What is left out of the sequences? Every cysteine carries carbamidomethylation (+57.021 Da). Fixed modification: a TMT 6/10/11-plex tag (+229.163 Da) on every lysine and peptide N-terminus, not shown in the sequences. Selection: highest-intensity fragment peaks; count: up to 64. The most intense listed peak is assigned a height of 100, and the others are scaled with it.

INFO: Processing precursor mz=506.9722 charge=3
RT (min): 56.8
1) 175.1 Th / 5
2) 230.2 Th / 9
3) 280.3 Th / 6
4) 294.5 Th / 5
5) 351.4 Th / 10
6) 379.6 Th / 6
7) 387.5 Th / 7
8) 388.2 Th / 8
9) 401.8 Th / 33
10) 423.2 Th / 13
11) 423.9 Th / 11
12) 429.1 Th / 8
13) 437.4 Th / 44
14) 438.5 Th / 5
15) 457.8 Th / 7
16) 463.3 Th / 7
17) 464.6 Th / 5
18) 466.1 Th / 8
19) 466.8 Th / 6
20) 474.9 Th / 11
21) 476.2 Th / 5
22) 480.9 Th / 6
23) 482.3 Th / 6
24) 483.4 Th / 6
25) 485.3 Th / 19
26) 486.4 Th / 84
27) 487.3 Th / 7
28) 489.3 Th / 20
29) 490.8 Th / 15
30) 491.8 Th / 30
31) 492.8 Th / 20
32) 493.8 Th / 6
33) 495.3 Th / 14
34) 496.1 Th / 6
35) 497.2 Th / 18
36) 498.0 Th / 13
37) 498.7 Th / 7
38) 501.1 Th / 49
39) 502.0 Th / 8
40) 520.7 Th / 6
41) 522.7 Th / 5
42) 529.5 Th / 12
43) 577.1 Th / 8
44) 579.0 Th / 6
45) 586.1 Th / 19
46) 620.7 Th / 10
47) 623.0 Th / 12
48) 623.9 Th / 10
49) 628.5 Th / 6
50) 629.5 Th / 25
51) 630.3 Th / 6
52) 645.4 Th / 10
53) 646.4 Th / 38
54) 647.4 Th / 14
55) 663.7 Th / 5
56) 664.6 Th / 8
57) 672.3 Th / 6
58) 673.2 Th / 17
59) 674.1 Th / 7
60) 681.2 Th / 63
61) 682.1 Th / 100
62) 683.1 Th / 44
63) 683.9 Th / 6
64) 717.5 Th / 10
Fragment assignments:
ion	m/z
b2 2+	351.4
b3 2+	401.8
b4 2+	437.4
y9 2+	466.8
precursor-H2O 3+	501.1
b6 2+	529.5
b7 2+	586.1
b8 2+	629.5
y6	646.4
y6 M+1	647.4
b9 2+	673.2
y7	717.5
Possible identities:
  KNTAPSLSSR | 0.99
Mods: only the fixed ones | Precursor error: +1.1 ppm | Matched intensity: 27% | Bonds covered: 8 of 9 | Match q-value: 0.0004 | Source protein: Chromodomain Y-like protein (CDYL, Q9Y232) | Position in protein: 175-184 | Species: Homo sapiens | Observed mass: 1517.895 Da

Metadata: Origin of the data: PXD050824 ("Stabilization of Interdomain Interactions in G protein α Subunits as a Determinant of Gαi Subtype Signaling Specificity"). The sample was taken from Homo sapiens. The peptides come from proteins digested with trypsin. MS instrument: Orbitrap Fusion | fragmentation: CID. Fragments were measured at unit resolution, so match them within 0.5 m/z.